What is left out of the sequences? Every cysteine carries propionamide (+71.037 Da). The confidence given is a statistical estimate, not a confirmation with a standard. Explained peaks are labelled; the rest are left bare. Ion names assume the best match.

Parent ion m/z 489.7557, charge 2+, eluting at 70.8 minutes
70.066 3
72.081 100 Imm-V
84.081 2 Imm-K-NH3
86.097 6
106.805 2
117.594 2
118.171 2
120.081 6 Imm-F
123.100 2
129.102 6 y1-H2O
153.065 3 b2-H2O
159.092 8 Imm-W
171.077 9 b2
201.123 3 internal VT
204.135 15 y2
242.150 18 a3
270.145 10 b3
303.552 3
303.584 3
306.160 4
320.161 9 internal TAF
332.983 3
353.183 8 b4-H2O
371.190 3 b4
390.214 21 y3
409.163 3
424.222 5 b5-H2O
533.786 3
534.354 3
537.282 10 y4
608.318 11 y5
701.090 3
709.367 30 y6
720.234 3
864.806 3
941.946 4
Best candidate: [+27.9949]-AAVTAFWGK (confidence 0.90)
PTMs: formylation on the N-terminus
Chemical formula: C47H67N11O12
Calculated monoisotopic mass: 977.4971 Da
Precursor mass error: -0.2 ppm
Bonds covered: 6 of 8
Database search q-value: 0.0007
Protein: Hemoglobin subunit beta (HBB, P02070)
Measured neutral mass: 977.497 Da
Order taken from the database: A1-A2, G8-K9

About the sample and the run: Species sampled: Bos taurus. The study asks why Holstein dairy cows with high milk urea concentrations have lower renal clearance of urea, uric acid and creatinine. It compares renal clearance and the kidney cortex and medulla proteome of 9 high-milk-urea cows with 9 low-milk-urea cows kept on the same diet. Conditions of this sample: strain: German Holstein; material: kidney cortex and medulla; medium: total mixed ration, 15% crude protein. The digest was prepared with trypsin. The instrument in this experiment was Q Exactive HF.